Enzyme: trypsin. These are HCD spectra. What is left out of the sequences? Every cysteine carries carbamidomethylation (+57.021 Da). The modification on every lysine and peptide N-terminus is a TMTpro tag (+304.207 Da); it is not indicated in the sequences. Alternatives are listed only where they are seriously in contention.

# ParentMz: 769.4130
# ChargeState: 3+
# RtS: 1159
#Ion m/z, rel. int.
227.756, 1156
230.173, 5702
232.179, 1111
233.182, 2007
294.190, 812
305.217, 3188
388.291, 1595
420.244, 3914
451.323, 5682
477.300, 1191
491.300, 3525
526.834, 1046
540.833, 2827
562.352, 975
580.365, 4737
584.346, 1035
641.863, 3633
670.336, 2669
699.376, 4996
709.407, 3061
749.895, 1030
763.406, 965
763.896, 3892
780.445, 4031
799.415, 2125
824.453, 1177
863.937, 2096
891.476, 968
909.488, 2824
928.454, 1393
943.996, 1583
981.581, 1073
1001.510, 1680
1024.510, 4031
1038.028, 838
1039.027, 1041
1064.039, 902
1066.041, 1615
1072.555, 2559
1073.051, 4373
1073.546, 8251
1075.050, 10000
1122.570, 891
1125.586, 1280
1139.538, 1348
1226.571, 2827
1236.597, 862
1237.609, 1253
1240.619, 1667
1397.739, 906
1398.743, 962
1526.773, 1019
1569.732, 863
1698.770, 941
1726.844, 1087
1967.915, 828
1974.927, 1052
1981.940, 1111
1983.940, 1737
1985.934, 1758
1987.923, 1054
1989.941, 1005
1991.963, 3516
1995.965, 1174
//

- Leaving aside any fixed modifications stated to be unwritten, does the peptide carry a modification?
  None.

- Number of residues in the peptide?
  Residues: 12.

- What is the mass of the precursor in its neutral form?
  In daltons, 2305.217, from (m/z − 1.00728) × 3.

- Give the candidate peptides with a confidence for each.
  DKEVSDDEAEEK 99%

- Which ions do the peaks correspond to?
  451.323 → y1
580.365 → y2
709.407 → y3
780.445 → y4
909.488 → y5
1024.510 → y6
1139.538 → y7
1226.571 → y8
943.996 → y11++
420.244 → b1
981.581 → b3
491.300 → b3++
540.833 → b4++
584.346 → b5++
641.863 → b6++
1397.739 → b7
699.376 → b7++
1526.773 → b8
763.896 → b8++
799.415 → b9++
1726.844 → b10
863.937 → b10++
928.454 → b11++
562.352 → y2-H2O
891.476 → y5-H2O
763.406 → precursor-H2O+++
305.217 → tag ion
1398.743 → b7 M+1

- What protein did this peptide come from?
  Heat shock protein HSP 90-alpha (HSP90AA1, P07900), residues 227 to 238.

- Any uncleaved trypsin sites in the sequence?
  The sequence shows 1: after K2.

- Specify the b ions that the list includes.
  b1, b3, b4, b5, b6, b7, b8, b9, b10 and b11.

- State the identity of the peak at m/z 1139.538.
  m/z 1139.538 is y7: the last 7 residues (DDEAEEK), charge 1+.